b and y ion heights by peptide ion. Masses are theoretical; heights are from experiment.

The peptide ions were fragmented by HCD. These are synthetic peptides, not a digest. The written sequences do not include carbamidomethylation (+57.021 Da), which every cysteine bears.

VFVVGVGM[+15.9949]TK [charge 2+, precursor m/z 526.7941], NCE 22
- 247.144|99 b_2
- 346.213|66 b_3
- 354.191|1 y_7^2+
- 395.196|3 y_3
- 403.726|16 y_8^2+
- 445.281|19 b_4
- 452.217|22 y_4
- 477.260|6 y_9^2+
- 502.302|10 b_5
- 551.286|11 y_5
- 601.371|7 b_6
- 608.307|100 y_6
- 658.392|1 b_7
- 707.376|87 y_7
- 806.444|89 y_8
- 953.512|7 y_9

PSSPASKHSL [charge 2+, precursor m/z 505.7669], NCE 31
- 185.092|46 b_2
- 219.134|18 y_2
- 272.124|36 b_3
- 356.193|58 y_3
- 370.208|46 y_7^2+
- 413.725|27 y_8^2+
- 571.320|25 y_5
- 739.410|100 y_7
- 826.442|45 y_8
- 913.474|64 y_9

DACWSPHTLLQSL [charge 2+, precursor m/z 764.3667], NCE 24
- 132.102|14 y_1
- 187.071|8 b_2
- 219.134|100 y_2
- 347.102|93 b_3
- 347.193|38 y_3
- 460.277|11 y_4
- 533.181|20 b_4
- 534.732|5 b_9^2+
- 591.274|12 b_10^2+
- 620.213|21 b_5
- 655.303|44 b_11^2+
- 671.335|34 y_11^2+
- 698.819|42 b_12^2+
- 811.467|9 y_7
- 854.325|2 b_7
- 908.520|44 y_8
- 955.373|3 b_8
- 995.552|50 y_9
- 1068.457|21 b_9
- 1309.599|38 b_11
- 1396.631|2 b_12

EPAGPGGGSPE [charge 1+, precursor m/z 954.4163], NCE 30
- 227.103|4 b_2
- 245.113|61 y_2
- 332.145|15 y_3
- 355.161|5 b_4
- 446.188|5 y_5
- 452.214|5 b_5
- 503.210|6 y_6
- 509.235|11 b_6
- 566.257|14 b_7
- 600.262|100 y_7
- 623.278|19 b_8
- 657.284|62 y_8
- 710.310|64 b_9
- 728.321|12 y_9
- 807.363|4 b_10
- 825.374|19 y_10

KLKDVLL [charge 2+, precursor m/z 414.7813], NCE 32
- 132.102|100 y_1
- 242.186|20 b_2
- 243.158|3 b_4^2+
- 245.186|38 y_2
- 292.692|11 b_5^2+
- 349.234|10 b_6^2+
- 370.281|18 b_3
- 485.308|23 b_4
- 584.377|79 b_5
- 587.376|16 y_5
- 697.461|57 b_6
- 700.460|13 y_6

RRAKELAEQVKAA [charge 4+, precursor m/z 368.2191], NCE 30
- 157.108|1 b_2^2+
- 161.092|11 y_2
- 192.627|2 b_3^2+
- 194.631|1 y_4^2+
- 214.466|2 b_5^3+
- 252.161|4 b_6^3+
- 256.674|12 b_4^2+
- 275.840|6 b_7^3+
- 289.187|57 y_3
- 318.854|7 b_8^3+
- 321.196|50 b_5^2+
- 377.738|42 b_6^2+
- 384.247|2 b_3
- 388.255|37 y_4
- 413.256|100 b_7^2+
- 460.941|6 b_12^3+
- 477.778|82 b_8^2+
- 516.314|9 y_5
- 541.807|27 b_9^2+
- 591.341|8 b_10^2+
- 641.384|2 b_5
- 645.357|3 y_6

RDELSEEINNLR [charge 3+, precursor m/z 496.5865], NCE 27
- 175.119|7 y_1
- 258.648|2 y_4^2+
- 272.135|1 b_2
- 288.203|7 y_2
- 301.151|4 b_5^2+
- 315.190|8 y_5^2+
- 401.178|19 b_3
- 402.246|16 y_3
- 430.193|4 b_7^2+
- 444.233|2 y_7^2+
- 514.262|42 b_4
- 516.289|100 y_4
- 601.294|27 b_5
- 629.373|44 y_5
- 730.337|46 b_6
- 758.416|26 y_6
- 859.379|67 b_7
- 887.458|7 y_7
- 972.463|4 b_8
- 974.490|2 y_8

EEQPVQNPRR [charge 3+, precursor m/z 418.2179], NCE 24
- 259.092|2 b_2
- 271.662|2 y_4^2+
- 335.691|6 y_5^2+
- 385.225|5 y_6^2+
- 433.751|100 y_7^2+
- 497.781|9 y_8^2+
- 562.302|1 y_9^2+

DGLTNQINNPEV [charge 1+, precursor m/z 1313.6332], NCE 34
- 173.056|3 b_2
- 247.129|4 y_2
- 286.140|28 b_3
- 344.182|100 y_3
- 387.187|40 b_4
- 458.225|20 y_4
- 501.230|40 b_5
- 572.267|7 y_5
- 629.289|95 b_6
- 742.373|41 b_7
- 856.416|13 b_8
- 970.459|12 b_9

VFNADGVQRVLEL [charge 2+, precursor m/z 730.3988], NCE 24
- 132.102|24 y_1
- 247.144|100 b_2
- 261.145|30 y_2
- 361.187|27 b_3
- 374.229|21 y_3
- 432.224|31 b_4
- 494.254|12 b_9^2+
- 543.788|34 b_10^2+
- 547.251|14 b_5
- 600.330|58 b_11^2+
- 629.398|19 y_5
- 664.852|98 b_12^2+
- 680.865|23 y_12^2+
- 757.457|28 y_6
- 913.547|51 y_8
- 1028.573|66 y_9
- 1086.569|20 b_10
- 1099.611|34 y_10
- 1199.653|43 b_11
- 1213.654|54 y_11